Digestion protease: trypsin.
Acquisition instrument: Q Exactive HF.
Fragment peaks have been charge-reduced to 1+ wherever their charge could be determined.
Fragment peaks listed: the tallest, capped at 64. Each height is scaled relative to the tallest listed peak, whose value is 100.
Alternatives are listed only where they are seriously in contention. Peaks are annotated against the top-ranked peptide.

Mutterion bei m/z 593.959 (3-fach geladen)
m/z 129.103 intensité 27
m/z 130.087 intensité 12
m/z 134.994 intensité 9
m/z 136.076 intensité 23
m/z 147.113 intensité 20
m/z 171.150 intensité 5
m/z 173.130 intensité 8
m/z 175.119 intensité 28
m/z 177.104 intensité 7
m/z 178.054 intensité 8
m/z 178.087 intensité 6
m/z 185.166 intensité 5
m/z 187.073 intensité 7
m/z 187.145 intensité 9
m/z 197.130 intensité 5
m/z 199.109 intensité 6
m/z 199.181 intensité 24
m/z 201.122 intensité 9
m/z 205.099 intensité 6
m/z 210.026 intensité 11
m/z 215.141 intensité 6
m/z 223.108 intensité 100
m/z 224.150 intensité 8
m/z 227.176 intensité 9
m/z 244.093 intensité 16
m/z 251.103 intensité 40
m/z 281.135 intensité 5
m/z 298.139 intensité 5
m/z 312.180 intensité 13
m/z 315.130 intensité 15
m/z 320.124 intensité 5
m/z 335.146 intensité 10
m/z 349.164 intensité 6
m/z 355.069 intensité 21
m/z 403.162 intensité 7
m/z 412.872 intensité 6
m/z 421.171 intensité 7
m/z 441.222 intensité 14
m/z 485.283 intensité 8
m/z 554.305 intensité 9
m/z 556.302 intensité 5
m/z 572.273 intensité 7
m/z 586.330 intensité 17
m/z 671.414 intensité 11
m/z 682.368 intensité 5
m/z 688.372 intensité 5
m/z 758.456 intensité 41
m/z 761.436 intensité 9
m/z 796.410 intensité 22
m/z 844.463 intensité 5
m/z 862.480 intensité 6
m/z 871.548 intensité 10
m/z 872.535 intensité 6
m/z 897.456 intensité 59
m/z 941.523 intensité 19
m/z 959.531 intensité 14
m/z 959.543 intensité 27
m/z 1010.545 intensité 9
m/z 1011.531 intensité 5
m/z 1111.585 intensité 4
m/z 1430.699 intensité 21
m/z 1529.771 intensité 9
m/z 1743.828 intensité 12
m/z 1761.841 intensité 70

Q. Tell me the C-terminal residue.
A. Arginine (R).

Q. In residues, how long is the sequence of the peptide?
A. Residue count: 15.

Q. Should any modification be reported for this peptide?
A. No, there is none to report.

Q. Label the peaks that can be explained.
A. 175.12 -> y1 | 312.18 -> y2 | 441.22 -> y3 | 554.31 -> y4 | 682.37 -> y5 | 796.41 -> y6 | 897.46 -> y7 | 1010.55 -> y8 | 1111.59 -> y9 | 556.30 -> y9^2 | 1430.70 -> y12 | 1529.77 -> y13 | 251.10 -> b2 | 223.11 -> a2 | 320.12 -> internal GFD | 421.17 -> internal GFDT | 136.08 -> imm(Y)

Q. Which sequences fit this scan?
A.
1) SYVGFDTITNQIEHR (99%)

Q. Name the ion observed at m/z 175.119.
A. mz=175.119; ion=y1; description=the last residue (R), charge 1+

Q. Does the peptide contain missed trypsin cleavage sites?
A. No, none.

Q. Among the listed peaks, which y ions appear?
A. y1, y2, y3, y4, y5, y6, y7, y8, y9, y12 and y13.

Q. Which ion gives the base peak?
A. m/z: 223.108 | Ion: a2 | Description: the first 2 residues (SY), charge 1+, minus CO